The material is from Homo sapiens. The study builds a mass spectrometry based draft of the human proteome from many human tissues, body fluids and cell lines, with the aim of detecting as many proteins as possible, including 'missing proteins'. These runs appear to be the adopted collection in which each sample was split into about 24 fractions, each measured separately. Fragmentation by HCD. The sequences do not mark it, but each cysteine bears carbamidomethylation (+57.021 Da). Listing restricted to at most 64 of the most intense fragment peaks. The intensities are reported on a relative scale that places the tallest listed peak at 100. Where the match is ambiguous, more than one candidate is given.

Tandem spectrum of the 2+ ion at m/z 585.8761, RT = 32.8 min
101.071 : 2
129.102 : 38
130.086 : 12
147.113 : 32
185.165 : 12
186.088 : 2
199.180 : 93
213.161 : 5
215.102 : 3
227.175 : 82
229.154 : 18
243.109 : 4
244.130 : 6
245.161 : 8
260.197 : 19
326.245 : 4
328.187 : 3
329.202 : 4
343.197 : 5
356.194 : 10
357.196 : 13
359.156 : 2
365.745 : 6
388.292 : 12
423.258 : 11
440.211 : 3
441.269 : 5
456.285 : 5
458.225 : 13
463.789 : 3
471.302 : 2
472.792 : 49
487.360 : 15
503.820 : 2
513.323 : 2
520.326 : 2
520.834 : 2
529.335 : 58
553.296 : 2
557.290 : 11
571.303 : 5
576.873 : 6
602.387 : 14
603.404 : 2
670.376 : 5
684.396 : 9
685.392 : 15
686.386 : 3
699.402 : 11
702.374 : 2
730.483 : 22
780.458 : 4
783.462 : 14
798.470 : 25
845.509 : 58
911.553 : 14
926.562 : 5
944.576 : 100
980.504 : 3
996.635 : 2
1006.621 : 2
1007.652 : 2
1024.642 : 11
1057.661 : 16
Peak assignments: 147.113 is y1 +K, 260.197 is y2 +I, 388.292 is y3 +K, 487.360 is y4 +V, 602.387 is y5 +D, 730.483 is y6 +K, 365.745 is y6^2, 845.509 is y7 +D, 423.258 is y7^2, 944.576 is y8 +V, 472.792 is y8^2, 1057.661 is y9 +L, 529.335 is y9^2, 227.175 is b2 +IL, 326.245 is b3 +V, 441.269 is b4 +D, 684.396 is b6 +KD, 783.462 is b7 +V, 911.553 is b8 +K, 456.285 is b8^2, 1024.642 is b9 +I, 129.102 is y1-H2O, 130.086 is y1-NH3, 926.562 is y8-H2O, 463.789 is y8-H2O^2, 520.326 is y9-H2O^2, 1006.621 is b9-H2O, 503.820 is b9-H2O^2, 199.180 is a2, 576.873 is prec-H2O^2, 185.165 is internal LV-CO, 213.161 is internal LV, 215.102 is internal VD, 244.130 is internal DK, 328.187 is internal LVD, 343.197 is internal VDK, 359.156 is internal DKD, 458.225 is internal VDKD
Ranking:
* ILVDKDVKIK (confidence 99%)
Modifications: none
Calculated monoisotopic mass: 1169.7384 Da
Precursor error: -0.6 ppm
Share of listed intensity explained: 82%
Taxon: Homo sapiens